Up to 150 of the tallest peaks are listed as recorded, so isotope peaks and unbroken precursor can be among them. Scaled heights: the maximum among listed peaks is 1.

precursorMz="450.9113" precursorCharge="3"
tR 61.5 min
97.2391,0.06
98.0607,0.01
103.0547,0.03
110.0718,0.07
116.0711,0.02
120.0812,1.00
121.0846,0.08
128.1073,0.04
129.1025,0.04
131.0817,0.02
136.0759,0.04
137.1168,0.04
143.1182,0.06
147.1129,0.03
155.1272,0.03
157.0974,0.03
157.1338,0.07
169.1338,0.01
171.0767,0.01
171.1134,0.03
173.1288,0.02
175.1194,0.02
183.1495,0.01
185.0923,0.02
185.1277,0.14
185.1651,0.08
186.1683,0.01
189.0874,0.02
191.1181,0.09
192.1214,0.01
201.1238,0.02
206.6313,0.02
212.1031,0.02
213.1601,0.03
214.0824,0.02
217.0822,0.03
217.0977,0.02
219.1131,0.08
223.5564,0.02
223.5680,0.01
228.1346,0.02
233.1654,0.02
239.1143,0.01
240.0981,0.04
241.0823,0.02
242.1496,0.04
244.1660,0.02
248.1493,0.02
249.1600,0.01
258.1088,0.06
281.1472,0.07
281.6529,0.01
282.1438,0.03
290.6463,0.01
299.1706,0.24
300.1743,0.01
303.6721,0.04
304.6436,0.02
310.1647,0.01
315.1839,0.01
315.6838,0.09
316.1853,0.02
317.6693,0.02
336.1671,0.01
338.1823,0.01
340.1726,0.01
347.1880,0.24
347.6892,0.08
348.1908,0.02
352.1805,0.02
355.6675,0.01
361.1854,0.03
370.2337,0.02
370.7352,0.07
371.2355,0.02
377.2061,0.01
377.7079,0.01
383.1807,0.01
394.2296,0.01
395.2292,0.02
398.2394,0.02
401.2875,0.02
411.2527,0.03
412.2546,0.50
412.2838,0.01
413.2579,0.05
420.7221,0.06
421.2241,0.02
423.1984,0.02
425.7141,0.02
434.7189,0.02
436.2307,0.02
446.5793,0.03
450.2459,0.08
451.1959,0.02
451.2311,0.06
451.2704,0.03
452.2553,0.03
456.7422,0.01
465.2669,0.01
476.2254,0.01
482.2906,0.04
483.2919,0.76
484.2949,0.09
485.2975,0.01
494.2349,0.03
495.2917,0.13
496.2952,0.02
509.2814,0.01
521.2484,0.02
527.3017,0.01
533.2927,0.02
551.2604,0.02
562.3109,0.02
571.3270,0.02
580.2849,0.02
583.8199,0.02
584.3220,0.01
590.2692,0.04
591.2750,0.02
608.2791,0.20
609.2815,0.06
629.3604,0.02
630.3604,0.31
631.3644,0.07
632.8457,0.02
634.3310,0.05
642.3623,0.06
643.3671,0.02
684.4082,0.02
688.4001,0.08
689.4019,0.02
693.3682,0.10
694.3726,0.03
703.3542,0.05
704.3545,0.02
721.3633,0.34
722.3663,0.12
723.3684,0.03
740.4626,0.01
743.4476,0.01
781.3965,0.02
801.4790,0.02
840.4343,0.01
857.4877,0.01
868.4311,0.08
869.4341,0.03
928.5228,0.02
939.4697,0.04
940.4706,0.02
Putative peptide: SPTHAGGLFAINR(+10)
ID confidence: confident
Also possible: n/a
Mods: a heavy SILAC label on R13 | Chemical formula: C53[13C]6H93N15[15N]4O17 | Theoretical neutral mass: 1349.7080 Da | Mass error: +3.0 ppm | Share of listed intensity explained: 67% | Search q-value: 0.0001 | Source protein: N-acetylgalactosaminyltransferase 7 (Pgant7, Q8MV48) | Protein positions: 316-328
Fragment annotation: 110.0718 = immonium H, 120.0812 = immonium F, 121.0846 = immonium F 13C, 143.1182 = int(GL-CO), 157.0974 = a2, 171.1134 = int(GL), 185.0923 = b2, 185.1277 = y1, 191.1181 = int(FA-CO), 192.1214 = int(FA-CO) 13C, 206.6313 = y3++, 212.1031 = b4++, 219.1131 = int(FA), 228.1346 = int(IN), 239.1143 = int(TH), 242.1496 = y4++, 282.1438 = y2-NH3, 299.1706 = y2, 300.1743 = y2 13C, 304.6436 = b7++, 315.6838 = y5++, 316.1853 = y5++ 13C, 336.1671 = int(PTH), 352.1805 = b8-H2O++, 361.1854 = b8++, 395.2292 = y3-NH3, 412.2546 = y3, 413.2579 = y3 13C, 423.1984 = b4, 425.7141 = b9-H2O++, 434.7189 = b9++, 476.2254 = b5-H2O, 483.2919 = y4, 484.2949 = y4 13C, 485.2975 = y4 13C2, 494.2349 = b5, 521.2484 = int(PTHAGG), 533.2927 = y10++, 551.2604 = b6, 580.2849 = a7, 583.8199 = y11++, 584.3220 = y11++ 13C, 590.2692 = b7-H2O, 591.2750 = b7-H2O 13C, 608.2791 = b7, 609.2815 = b7 13C, 630.3604 = y5, 631.3644 = y5 13C, 693.3682 = a8, 694.3726 = a8 13C, 703.3542 = b8-H2O, 704.3545 = b8-H2O 13C, 721.3633 = b8, 722.3663 = b8 13C, 723.3684 = b8 13C2, 743.4476 = y6, 840.4343 = a9, 857.4877 = y8, 868.4311 = b9, 869.4341 = b9 13C, 928.5228 = y9, 939.4697 = b10, 940.4706 = b10 13C

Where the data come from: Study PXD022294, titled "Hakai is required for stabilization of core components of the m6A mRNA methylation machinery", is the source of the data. The sample comes from Drosophila melanogaster. Experimental condition: strain: S2R+; material: cells; silac mix: Hakai knockdown (heavy) vs lacZ control knockdown (light), forward. Cleavage enzyme: trypsin. Peptides were fragmented with HCD and the spectra were recorded on Q Exactive Plus.